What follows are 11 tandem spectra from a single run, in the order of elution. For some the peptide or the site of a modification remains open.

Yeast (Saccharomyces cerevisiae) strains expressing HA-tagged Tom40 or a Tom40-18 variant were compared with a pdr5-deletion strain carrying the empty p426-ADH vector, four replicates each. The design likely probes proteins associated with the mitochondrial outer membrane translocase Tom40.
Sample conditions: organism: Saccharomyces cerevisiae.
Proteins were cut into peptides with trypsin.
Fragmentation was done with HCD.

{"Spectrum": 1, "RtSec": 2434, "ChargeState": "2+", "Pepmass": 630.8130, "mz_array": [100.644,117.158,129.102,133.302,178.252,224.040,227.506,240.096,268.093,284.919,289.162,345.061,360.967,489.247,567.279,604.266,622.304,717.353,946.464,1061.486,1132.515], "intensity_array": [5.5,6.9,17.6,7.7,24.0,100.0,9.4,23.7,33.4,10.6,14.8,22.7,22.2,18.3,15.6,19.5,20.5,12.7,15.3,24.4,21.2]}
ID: KANTEIN[Deamidated]AENR [95%]
Mass error: +0.7 ppm
Stretches of unproven order: N3-E5, A8-E9, N10-R11
Assigned peaks:
- y(2), 289.162
- y(4), 489.247
- y(5), 604.266
- y(6), 717.353
- y(9), 1061.486
- y(10), 1132.515
- precursor-NH3++, 622.304

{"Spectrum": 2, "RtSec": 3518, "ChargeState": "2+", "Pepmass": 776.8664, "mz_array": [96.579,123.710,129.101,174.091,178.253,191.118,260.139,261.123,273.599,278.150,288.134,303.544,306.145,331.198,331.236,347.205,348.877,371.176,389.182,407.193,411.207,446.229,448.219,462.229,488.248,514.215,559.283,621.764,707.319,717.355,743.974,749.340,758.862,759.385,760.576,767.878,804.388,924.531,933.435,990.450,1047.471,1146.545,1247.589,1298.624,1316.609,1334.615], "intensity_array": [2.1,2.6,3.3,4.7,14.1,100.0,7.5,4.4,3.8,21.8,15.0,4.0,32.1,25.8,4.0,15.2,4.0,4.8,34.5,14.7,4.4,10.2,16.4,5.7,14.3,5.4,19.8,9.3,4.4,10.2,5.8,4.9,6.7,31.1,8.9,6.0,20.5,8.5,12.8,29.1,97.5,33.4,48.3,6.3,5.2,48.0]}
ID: unassigned

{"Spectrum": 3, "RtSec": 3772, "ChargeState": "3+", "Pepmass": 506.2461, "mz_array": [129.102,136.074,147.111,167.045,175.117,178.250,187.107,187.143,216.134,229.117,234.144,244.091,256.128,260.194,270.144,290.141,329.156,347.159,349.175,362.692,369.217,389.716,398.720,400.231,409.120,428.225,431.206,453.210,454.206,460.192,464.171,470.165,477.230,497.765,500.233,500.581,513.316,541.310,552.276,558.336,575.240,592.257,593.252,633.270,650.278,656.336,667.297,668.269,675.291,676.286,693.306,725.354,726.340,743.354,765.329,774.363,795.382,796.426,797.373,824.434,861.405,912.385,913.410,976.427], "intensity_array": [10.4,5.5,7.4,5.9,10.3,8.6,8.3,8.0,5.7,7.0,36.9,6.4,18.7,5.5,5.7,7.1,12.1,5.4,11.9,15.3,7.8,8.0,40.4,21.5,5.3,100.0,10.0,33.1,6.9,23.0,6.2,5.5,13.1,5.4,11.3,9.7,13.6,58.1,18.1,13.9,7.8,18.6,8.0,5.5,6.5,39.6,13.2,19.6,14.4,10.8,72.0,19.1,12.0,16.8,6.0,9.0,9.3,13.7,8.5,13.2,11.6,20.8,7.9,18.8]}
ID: RDGVLDS[Dehydrated]VTDQDSK [80%]
Assigned peaks:
- y(1), 147.111
- y(2), 234.144
- y(3), 349.175
- y(4), 477.230
- y(5), 592.257
- y(6), 693.306
- y(6)++, 347.159
- y(8), 861.405
- y(8)++, 431.206
- y(9), 976.427
- b(3), 329.156
- b(4), 428.225
- b(5), 541.310
- b(6), 656.336
- b(7), 725.354
- b(8), 824.434
- y(1)-H2O, 129.102
- y(2)-H2O, 216.134
- y(5)-NH3, 575.240
- y(6)-H2O, 675.291
- y(6)-NH3, 676.286
- y(7)-H2O, 774.363
- a(4), 400.231
- a(5), 513.316
- a(8), 796.426
- precursor-NH3+++, 500.581
- int LD, 229.117
- int DQ, 244.091
- int S[Dehydrated]VT, 270.144

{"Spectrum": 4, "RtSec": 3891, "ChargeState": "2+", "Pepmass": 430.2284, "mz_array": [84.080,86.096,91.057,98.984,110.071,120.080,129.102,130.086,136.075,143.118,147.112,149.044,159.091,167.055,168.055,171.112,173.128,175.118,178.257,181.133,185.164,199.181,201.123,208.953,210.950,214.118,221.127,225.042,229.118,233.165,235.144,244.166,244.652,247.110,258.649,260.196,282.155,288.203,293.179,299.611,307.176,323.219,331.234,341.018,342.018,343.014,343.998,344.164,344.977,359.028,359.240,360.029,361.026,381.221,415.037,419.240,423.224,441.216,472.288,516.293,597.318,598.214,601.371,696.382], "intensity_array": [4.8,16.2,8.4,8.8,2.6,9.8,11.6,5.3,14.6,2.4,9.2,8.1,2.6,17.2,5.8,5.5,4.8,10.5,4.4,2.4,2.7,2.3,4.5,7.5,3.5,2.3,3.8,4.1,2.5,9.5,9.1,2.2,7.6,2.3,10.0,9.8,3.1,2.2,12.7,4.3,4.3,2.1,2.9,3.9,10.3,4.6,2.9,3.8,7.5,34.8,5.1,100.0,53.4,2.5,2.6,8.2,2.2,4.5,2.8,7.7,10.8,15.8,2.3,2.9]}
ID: YVRPPPM [65%]
Assigned peaks:
- y(2), 247.110
- y(3), 344.164
- y(4), 441.216
- y(5), 597.318
- y(6), 696.382
- b(3), 419.240
- b(4), 516.293
- b(4)++, 258.649
- b(5)++, 307.176
- a(2), 235.144
- Imm-Y, 136.075

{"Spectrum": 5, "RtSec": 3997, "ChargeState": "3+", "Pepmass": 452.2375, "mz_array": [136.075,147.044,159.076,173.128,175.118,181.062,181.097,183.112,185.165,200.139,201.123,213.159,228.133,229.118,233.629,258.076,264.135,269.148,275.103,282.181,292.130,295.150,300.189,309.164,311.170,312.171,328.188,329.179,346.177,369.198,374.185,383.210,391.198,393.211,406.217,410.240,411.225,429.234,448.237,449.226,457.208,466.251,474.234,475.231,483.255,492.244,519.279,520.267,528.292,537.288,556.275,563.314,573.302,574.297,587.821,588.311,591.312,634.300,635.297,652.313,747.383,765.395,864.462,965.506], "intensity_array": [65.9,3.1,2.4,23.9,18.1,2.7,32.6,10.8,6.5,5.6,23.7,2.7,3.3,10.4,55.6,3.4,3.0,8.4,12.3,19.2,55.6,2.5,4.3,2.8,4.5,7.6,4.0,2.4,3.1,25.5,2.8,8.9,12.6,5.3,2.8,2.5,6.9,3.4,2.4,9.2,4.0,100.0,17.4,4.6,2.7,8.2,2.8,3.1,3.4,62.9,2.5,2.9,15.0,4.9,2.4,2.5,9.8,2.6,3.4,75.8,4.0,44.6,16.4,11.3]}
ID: KMQSIIYEANR with an M+2 precursor [40%]
Assigned peaks:
- y(1), 175.118
- y(5), 652.313
- y(6), 765.395
- y(8), 965.506
- y(8)++, 483.255
- b(4), 475.231
- b(5), 588.311
- b(7), 864.462
- y(5)-H2O, 634.300
- y(6)-H2O, 747.383
- b(4)-H2O++, 229.118
- int QSI-H2O, 311.170
- int QSI, 329.179
- int IIYE, 519.279
- Imm-Y, 136.075

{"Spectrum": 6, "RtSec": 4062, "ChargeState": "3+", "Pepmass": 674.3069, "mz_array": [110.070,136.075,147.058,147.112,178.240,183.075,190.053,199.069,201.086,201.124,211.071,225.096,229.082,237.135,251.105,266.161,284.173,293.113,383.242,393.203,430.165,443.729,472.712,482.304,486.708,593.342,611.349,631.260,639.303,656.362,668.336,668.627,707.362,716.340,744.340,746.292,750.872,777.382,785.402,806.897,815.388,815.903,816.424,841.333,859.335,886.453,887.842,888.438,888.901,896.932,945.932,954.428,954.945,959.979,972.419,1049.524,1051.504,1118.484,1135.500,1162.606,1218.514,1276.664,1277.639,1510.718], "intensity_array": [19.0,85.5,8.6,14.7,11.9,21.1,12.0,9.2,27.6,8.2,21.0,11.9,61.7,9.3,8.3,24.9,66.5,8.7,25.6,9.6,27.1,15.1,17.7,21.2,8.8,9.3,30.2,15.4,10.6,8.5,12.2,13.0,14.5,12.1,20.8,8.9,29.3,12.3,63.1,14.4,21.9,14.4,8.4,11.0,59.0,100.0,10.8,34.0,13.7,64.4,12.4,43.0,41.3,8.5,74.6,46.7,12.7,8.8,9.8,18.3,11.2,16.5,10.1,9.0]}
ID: [+42.0106]-ADYESHNLYTC[+71.0371]EVVHK [30%]
Assigned peaks:
- y(1), 147.112
- y(2), 284.173
- y(3), 383.242
- y(4), 482.304
- y(5), 611.349
- y(6), 785.402
- y(6)++, 393.203
- y(7), 886.453
- y(7)++, 443.729
- y(8), 1049.524
- y(9), 1162.606
- y(11)++, 707.362
- y(12)++, 750.872
- y(13)++, 815.388
- y(14)++, 896.932
- y(15)++, 954.428
- b(2), 229.082
- b(7), 859.335
- b(7)++, 430.165
- b(8), 972.419
- b(8)++, 486.708
- y(2)-H2O, 266.161
- y(5)-H2O, 593.342
- y(15)-NH3++, 945.932
- b(2)-H2O, 211.071
- b(10)-H2O, 1218.514
- a(2), 201.086
- precursor-NH3+++, 668.627
- int VH, 237.135
- int YE, 293.113
- Imm-H, 110.070
- Imm-Y, 136.075

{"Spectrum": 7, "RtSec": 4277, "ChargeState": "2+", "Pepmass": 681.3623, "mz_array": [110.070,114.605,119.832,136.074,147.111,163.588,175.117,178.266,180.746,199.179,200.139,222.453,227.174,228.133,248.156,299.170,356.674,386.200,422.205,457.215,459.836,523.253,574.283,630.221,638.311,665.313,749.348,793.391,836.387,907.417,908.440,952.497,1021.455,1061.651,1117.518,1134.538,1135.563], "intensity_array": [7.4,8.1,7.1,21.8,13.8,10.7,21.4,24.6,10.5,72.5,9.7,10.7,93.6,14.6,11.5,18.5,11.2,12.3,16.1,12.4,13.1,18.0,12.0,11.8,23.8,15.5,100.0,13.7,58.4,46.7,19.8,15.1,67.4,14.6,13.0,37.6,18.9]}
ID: LLINASPETC[+71.0371]TK with an M+1 precursor [90%]
Assigned peaks:
- y(1), 147.111
- y(2), 248.156
- y(3), 422.205
- y(4), 523.253
- y(6), 749.348
- y(7), 836.387
- y(8), 907.417
- y(9), 1021.455
- y(10), 1134.538
- b(2), 227.174
- y(10)-NH3, 1117.518
- a(2), 199.179
- int IN-CO, 200.139
- int IN, 228.133
- int INA, 299.170
- int INAS, 386.200

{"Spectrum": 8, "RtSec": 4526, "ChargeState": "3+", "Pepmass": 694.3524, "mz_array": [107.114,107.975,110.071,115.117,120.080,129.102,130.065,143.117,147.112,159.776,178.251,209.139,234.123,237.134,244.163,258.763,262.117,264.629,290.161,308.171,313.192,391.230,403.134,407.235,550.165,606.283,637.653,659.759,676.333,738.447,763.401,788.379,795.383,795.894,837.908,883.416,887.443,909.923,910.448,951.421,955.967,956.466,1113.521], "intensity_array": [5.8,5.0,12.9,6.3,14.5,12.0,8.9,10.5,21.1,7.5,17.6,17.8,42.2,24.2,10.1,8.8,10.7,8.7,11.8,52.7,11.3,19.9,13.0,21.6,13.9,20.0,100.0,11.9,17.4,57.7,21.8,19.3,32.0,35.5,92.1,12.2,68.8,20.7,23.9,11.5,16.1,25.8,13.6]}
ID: AVHVVNVLGGREEDGWSEK [90%]
Mass error: +0.8 ppm
Stretches of unproven order: A1-V2, N6-D14, G15-E18
Assigned peaks:
- y(1), 147.112
- y(5), 606.283
- y(14)++, 788.379
- y(15)++, 837.908
- y(16)++, 887.443
- y(17)++, 955.967
- y(17)+++, 637.653
- b(3), 308.171
- b(4), 407.235
- y(1)-H2O, 129.102
- b(3)-H2O, 290.161
- a(2), 143.117
- Imm-H, 110.071
- y(17)++ 13C, 956.466

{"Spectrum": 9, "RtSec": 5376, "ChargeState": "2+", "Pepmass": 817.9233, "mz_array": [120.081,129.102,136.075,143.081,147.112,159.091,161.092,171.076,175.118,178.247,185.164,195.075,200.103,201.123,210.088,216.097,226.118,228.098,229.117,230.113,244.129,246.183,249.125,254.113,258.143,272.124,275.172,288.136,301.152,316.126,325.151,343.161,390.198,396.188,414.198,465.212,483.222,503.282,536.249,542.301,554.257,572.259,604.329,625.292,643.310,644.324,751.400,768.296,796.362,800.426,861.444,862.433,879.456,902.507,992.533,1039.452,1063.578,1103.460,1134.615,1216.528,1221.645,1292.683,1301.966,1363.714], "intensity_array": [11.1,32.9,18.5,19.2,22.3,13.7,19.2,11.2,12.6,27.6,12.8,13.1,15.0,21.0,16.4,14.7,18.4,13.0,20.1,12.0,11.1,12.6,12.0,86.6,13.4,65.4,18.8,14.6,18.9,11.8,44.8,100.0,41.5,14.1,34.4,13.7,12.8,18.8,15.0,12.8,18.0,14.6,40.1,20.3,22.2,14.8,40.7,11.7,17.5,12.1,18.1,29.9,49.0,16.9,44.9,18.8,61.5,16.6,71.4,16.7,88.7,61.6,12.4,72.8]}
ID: [Acetyl]-TQAASAAIQFTIDQK [60%]
Assigned peaks:
- y(1), 147.112
- y(2), 275.172
- y(3), 390.198
- y(4), 503.282
- y(5), 604.329
- y(6), 751.400
- y(7), 879.456
- y(8), 992.533
- y(9), 1063.578
- y(10), 1134.615
- y(11), 1221.645
- y(12), 1292.683
- y(13), 1363.714
- b(2), 272.124
- b(3), 343.161
- b(4), 414.198
- b(7), 643.310
- y(1)-H2O, 129.102
- y(2)-NH3, 258.143
- y(7)-H2O, 861.444
- y(7)-NH3, 862.433
- b(2)-H2O, 254.113
- b(3)-H2O, 325.151
- b(4)-H2O, 396.188
- b(5)-H2O, 483.222
- b(6)-H2O, 554.257
- b(7)-H2O, 625.292
- a(2), 244.129
- int AA, 143.081
- int QA, 200.103
- int ID-CO, 201.123
- int ID, 229.117
- int AAS, 230.113
- int FT, 249.125
- int AASA, 301.152
- Imm-F, 120.081

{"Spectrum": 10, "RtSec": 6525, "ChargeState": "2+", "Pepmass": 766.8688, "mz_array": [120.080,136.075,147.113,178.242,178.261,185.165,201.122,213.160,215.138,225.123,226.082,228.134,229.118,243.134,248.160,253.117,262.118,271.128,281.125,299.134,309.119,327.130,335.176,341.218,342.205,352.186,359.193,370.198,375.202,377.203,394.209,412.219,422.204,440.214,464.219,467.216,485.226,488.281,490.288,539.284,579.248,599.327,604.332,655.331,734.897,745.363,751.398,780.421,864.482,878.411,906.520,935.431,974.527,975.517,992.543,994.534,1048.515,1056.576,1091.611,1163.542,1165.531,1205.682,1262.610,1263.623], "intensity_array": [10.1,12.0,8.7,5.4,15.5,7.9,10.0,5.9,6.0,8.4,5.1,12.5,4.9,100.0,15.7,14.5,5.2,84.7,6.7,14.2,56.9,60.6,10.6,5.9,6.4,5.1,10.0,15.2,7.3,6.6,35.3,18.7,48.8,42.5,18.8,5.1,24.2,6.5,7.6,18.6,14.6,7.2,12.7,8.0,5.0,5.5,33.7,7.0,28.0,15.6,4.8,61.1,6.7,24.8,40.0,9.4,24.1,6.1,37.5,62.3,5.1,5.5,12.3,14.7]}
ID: [Acetyl]-DLVDLGIWDEGMK [55%]
Assigned peaks:
- y(1), 147.113
- y(3), 335.176
- y(4), 464.219
- y(5), 579.248
- y(7), 878.411
- y(8), 935.431
- y(9), 1048.515
- y(10), 1163.542
- y(11), 1262.610
- b(2), 271.128
- b(3), 370.198
- b(4), 485.226
- b(6), 655.331
- b(2)-H2O, 253.117
- b(3)-H2O, 352.186
- b(4)-H2O, 467.216
- a(2), 243.134
- a(3), 342.205
- int LV-CO, 185.165
- int DL-CO, 201.122
- int LV, 213.160
- int DL, 229.118
- y(11) 13C, 1263.623

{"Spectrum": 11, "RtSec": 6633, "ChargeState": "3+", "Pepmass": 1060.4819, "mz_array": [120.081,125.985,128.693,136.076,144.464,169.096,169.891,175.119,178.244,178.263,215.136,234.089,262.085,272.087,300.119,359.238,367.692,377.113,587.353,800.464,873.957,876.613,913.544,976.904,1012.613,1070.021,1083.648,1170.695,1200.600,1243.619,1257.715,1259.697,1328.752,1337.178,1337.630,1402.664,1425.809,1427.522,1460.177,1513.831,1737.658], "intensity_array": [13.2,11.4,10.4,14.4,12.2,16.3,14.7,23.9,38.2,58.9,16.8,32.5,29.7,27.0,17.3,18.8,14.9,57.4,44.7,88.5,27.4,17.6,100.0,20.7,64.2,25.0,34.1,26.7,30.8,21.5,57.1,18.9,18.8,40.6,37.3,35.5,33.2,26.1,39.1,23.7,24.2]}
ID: SC[Propionamide]DMGESFLDNYPDSPASSAVLNVVEALR and a sodium ion in place of a proton (+21.982 Da), position not fixed by the fragments [40%]
Assigned peaks:
- y(1), 175.119
- y(3), 359.238
- y(5), 587.353
- y(7), 800.464
- y(8), 913.544
- y(9), 1012.613
- y(10), 1083.648
- y(11), 1170.695
- y(12), 1257.715
- y(13), 1328.752
- y(14), 1425.809
- y(17)++, 873.957
- y(20)++, 1070.021
- y(23)++, 1243.619
- b(2), 262.085
- b(3), 377.113
- a(2), 234.089
- int PA, 169.096
- Imm-F, 120.081
- Imm-Y, 136.076